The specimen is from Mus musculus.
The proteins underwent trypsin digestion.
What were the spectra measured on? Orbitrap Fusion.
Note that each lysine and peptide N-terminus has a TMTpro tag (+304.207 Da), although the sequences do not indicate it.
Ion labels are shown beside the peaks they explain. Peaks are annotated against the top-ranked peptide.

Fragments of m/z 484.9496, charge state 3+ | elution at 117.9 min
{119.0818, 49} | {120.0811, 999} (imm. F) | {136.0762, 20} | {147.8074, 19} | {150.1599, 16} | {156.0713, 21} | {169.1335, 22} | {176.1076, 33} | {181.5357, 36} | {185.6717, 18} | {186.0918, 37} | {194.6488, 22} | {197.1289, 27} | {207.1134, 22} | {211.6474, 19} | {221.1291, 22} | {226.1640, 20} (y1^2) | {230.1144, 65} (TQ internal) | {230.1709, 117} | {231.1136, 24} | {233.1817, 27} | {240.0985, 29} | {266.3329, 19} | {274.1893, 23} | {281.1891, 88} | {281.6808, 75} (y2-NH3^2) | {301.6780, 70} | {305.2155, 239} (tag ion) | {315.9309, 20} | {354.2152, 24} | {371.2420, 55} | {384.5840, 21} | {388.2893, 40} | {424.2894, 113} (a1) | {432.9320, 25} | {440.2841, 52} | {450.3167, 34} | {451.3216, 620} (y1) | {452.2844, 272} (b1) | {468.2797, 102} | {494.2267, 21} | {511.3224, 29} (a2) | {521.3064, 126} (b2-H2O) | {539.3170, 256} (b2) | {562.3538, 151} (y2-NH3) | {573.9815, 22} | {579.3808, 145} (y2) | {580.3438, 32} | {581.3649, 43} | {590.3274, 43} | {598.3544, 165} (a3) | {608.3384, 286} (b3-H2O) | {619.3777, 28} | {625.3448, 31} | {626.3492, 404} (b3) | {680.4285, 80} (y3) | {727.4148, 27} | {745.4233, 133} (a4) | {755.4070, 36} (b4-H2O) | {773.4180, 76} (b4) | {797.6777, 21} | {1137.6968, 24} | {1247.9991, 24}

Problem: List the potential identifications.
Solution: FSSFTQK - 99%

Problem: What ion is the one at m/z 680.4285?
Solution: The signal at m/z 680.4285 corresponds to y3, namely the last 3 residues (TQK), charge 1+.

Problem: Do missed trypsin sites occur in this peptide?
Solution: No missed sites.

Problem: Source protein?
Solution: Cytochrome c oxidase subunit 7A2-like, mitochondrial (Cox7a2l, Q61387), residues 5 to 11.

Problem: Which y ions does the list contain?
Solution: y1, y2 and y3.